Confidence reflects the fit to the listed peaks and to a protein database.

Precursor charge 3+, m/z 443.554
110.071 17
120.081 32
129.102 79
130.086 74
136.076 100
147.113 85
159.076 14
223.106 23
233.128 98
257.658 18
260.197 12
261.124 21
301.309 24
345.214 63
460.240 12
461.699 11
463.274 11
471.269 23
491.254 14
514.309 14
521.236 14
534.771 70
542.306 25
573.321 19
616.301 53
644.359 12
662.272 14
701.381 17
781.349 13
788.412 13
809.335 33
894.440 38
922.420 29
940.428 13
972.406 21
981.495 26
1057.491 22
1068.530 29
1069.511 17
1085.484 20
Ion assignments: y1 at 147.113, y2 at 260.197, y8 at 981.495, y8^2 at 491.254, y9 at 1068.530, y9^2 at 534.771, y10^2 at 616.301, b2 at 261.124, b8^2 at 461.699, y1-H2O at 129.102, y1-NH3 at 130.086, a2 at 233.128, immonium F at 120.081, immonium Y at 136.076
Sequences that fit:
  PYSSSDREFLK, probability 0.99
Mods: none | Chemical formula: C59H89N15O20 | Explained intensity: 57% | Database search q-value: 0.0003 | Protein: Alpha-tubulin N-acetyltransferase 1 (Atat1, Q8K341) | Residues the ladder does not order: S4-E8

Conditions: The analysed material came from Mus musculus. The sample: strain: C57BL/10J; extract: SDS lysate, MED FASP LysC and trypsin digest. The digesting enzyme was trypsin. Fragmentation was carried out by HCD, with Q Exactive HF as the instrument.